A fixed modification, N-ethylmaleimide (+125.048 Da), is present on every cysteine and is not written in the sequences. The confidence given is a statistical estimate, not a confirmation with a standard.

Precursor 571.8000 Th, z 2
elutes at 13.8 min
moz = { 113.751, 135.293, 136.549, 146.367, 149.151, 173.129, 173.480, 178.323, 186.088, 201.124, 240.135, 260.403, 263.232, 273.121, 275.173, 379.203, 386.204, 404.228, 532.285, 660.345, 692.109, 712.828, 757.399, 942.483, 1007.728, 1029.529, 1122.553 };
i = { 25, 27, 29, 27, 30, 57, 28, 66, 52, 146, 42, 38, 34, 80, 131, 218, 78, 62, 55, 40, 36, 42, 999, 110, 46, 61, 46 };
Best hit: LSGQPQQGTAR
Confidence in the match: firm
PTMs: none
Theoretical neutral mass: 1141.5840 Da
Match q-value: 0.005
Precursor neutral mass: 1141.585 Da
Ion assignments: 404.23 = y4 | 532.29 = y5 | 660.35 = y6 | 757.40 = y7 | 379.20 = y7++ | 942.48 = y9 | 201.12 = b2 | 386.20 = b4 | 240.14 = b3-H2O | 173.13 = a2 | 186.09 = int(GQ) | 273.12 = int(SGQ)

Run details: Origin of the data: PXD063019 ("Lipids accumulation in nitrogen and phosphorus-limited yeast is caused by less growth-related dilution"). Organisms in this study: Yarrowia lipolytica and Rhodotorula toruloides. Sample details: strain: IFO0880; material: cells; method: label-free data-dependent acquisition, Orbitrap Fusion Lumos. Protein digestion was performed with trypsin. Precursor fragmentation: HCD.